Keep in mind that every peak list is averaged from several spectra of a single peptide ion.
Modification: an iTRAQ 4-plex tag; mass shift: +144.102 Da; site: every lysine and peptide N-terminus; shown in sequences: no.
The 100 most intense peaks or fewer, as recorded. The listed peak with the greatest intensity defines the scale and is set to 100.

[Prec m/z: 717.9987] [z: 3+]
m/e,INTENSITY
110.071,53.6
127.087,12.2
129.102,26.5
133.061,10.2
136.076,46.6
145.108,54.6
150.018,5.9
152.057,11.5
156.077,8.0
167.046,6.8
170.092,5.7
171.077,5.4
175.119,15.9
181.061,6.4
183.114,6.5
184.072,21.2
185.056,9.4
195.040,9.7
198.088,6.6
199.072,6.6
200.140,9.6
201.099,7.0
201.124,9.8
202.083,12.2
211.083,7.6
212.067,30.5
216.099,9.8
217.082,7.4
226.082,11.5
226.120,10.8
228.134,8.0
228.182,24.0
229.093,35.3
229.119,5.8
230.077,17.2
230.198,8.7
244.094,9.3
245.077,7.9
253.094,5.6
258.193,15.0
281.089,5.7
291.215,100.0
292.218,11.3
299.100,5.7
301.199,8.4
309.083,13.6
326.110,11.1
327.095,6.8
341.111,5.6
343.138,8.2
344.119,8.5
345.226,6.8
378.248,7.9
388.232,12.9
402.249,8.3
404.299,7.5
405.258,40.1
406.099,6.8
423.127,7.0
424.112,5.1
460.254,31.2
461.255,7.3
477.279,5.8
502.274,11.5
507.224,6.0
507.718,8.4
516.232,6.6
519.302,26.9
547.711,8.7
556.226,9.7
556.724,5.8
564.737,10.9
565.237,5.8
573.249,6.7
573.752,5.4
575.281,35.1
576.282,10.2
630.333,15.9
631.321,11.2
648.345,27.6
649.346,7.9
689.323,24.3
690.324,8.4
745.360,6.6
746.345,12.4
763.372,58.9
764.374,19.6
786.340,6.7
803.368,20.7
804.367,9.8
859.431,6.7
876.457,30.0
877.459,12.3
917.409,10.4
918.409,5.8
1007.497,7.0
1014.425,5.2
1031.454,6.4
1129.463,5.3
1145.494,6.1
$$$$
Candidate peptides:
1. LSDDNNNNNMIDENNK | near certain, 99%
Chemical formula: C79[13C]6H138N26[15N]2O35S | Theoretical neutral mass: 2150.9742 Da
Fragment annotation: 291.215 y(1), 405.258 y(2), 519.302 y(3), 648.345 y(4), 763.372 y(5), 876.457 y(6), 1007.497 y(7), 258.193 b(1), 345.226 b(2), 460.254 b(3), 575.281 b(4), 689.323 b(5), 803.368 b(6), 917.409 b(7), 1031.454 b(8), 1145.494 b(9), 388.232 y(2)-NH3, 502.274 y(3)-NH3, 630.333 y(4)-H2O, 631.321 y(4)-NH3, 745.360 y(5)-H2O, 746.345 y(5)-NH3, 859.431 y(6)-NH3, 786.340 b(6)-NH3, 1014.425 b(8)-NH3, 230.198 a(1), 201.099 internal-NN-CO, 201.124 internal-ID-CO, 202.083 internal-DN-CO, 216.099 internal-EN-CO, 217.082 internal-DE-CO, 226.082 internal-EN-H2O, 229.093 internal-NN, 229.119 internal-ID, 230.077 internal-DN, 244.094 internal-EN, 245.077 internal-DE, 343.138 internal-NNN, 344.119 internal-DNN, 145.108 intact tag, 292.218 y(1) M+1, 461.255 b(3) M+1, 576.282 b(4) M+1, 649.346 y(4) M+1, 690.324 b(5) M+1, 764.374 y(5) M+1, 804.367 b(6) M+1, 877.459 y(6) M+1, 918.409 b(7) M+1

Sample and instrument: The specimen is from Plasmodium falciparum. MS2 fragmentation method: HCD.